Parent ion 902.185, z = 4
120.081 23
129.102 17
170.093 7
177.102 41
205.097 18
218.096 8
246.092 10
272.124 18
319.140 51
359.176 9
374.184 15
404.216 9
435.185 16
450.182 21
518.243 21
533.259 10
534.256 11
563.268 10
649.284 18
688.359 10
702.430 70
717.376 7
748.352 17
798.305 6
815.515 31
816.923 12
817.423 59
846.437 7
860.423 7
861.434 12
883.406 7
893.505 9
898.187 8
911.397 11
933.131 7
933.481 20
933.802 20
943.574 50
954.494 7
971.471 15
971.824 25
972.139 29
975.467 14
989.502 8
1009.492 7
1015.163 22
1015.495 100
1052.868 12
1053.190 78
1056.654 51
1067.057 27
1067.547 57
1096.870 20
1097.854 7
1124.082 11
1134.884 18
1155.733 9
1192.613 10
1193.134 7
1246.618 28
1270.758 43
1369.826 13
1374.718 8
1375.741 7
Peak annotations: 404.216 y4, 533.259 y5 +E, 717.376 y7 +AI, 846.437 y8 +E, 975.467 y9 +E, 1246.618 y12 +GTI, 1374.718 y13 +K, 1067.057 y20++, 933.131 y26+++, 971.471 y27+++ +D, 1015.163 y28+++ +M, 1052.868 y29+++ +I, 205.097 b2 +GF, 319.140 b3 +N, 450.182 b4 +M, 563.268 b5 +I, 129.102 y1-H2O, 1009.492 y19-H2O++, 177.102 a2, 359.176 int NMI, 120.081 imm(F)
Suggested sequence: GFNMIMDGELDHLPESAFNLKGTIEEAIEAGEK [0.90]
Modifications: none | Molecular formula: C157H245N39O54S2 | Calculated monoisotopic mass: 3604.7066 Da | Share of listed intensity explained: 27% | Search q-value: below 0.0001 | Taxon: Cellulophaga lytica
Another precursor seems to contribute: AAEYVDVLQIPAFLVR, 2+, precursor 902.51. Ions: 272.124 b3, 534.256 b5, 649.284 b6, 702.430 y6, 748.352 b7, 815.515 y7, 861.434 b8, 943.574 y8, 989.502 b9, 1056.654 y9, 1155.733 y10, 1270.758 y11, 1369.826 y12

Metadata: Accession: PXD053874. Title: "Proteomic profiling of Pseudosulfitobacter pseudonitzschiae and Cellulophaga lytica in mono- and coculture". The study's record names Cellulophaga lytica and Pseudosulfitobacter pseudonitzschiae. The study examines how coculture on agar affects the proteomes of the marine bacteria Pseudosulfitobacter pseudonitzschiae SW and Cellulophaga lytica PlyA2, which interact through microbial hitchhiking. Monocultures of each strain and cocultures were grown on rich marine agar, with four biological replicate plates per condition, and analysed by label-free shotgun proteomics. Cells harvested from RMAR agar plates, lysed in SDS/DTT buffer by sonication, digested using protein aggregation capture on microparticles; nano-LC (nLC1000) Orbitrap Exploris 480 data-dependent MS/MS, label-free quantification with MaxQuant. Sample details: material: cells from agar colonies; medium: RMAR agar (1.2% agar). Peptides were generated by digestion with trypsin. Fragmentation: HCD; instrument: Orbitrap Exploris 480.